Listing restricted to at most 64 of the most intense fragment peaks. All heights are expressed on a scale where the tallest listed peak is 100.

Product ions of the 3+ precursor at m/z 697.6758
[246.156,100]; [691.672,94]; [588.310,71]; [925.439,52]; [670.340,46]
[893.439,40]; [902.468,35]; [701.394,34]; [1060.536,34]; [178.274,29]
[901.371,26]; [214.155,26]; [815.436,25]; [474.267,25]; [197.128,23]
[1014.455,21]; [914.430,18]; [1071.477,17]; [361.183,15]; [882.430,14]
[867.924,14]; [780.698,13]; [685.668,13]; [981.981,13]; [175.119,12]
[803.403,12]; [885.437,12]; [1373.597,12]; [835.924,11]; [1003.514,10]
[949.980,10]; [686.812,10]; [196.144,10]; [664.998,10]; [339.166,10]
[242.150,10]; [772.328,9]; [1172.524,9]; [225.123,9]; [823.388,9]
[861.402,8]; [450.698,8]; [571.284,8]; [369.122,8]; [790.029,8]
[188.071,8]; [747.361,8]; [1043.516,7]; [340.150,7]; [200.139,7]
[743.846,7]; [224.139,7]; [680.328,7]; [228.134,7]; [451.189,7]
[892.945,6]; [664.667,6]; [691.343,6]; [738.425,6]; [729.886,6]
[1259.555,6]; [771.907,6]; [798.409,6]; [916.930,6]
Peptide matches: {"QLN[Deamidated]EM[Oxidation]RELGTSNLNLDAR": 0.99}
Modified residues: deamidation on N3 and oxidation on M5; Formula: C84H143N27O33S; Source protein: DNA replication licensing factor MCM4 (MCM4, P30665); Residues the ladder does not order: R6-L8
Peaks accounted for: y2 246.156, prec-H2O^3+ 691.672, y5 588.310, y16^2+ 925.439, y16-CH4SO^2+ 893.439, y8 902.468, y6 701.394, y10 1060.536, b7-NH3 901.371, a2 214.155, y7 815.436, y4 474.267, b8-NH3 1014.455, b16-H2O^2+ 914.430, b9-NH3 1071.477, y3 361.183, y15^2+ 867.924, y17^2+ 981.981, y1 175.119, y14^2+ 803.403, y8-NH3 885.437, b12-NH3 1373.597, y15-CH4SO^2+ 835.924, y9 1003.514, y17-CH4SO^2+ 949.980, b12-H2O^2+ 686.812, b3-H2O 339.166, b2 242.150, b6-NH3 772.328, b10-NH3 1172.524, b2-NH3 225.123, b7-H2O^2+ 450.698, y5-NH3 571.284, y10-NH3 1043.516, b3-NH3 340.150, int. NL-CO 200.139, b13-NH3^2+ 743.846, b2-H2O 224.139, int. NL 228.134, b7-NH3^2+ 451.189, y13^2+ 729.886, b11-NH3 1259.555, y7-NH3 798.409, y16-NH3^2+ 916.930

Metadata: The sample was taken from Saccharomyces cerevisiae. Recorded for this sample: run type: fraction series; material: purified MCM2-7 double hexamer-Sld3/Sld7 protein complex; treatment: BS3 crosslinking; dose: 5 mM BS3; extract: tryptic peptides, size exclusion enriched crosslinked peptides; fraction: SEC fraction 9. Digestion enzyme: trypsin. The peptides were measured on Orbitrap Fusion Lumos.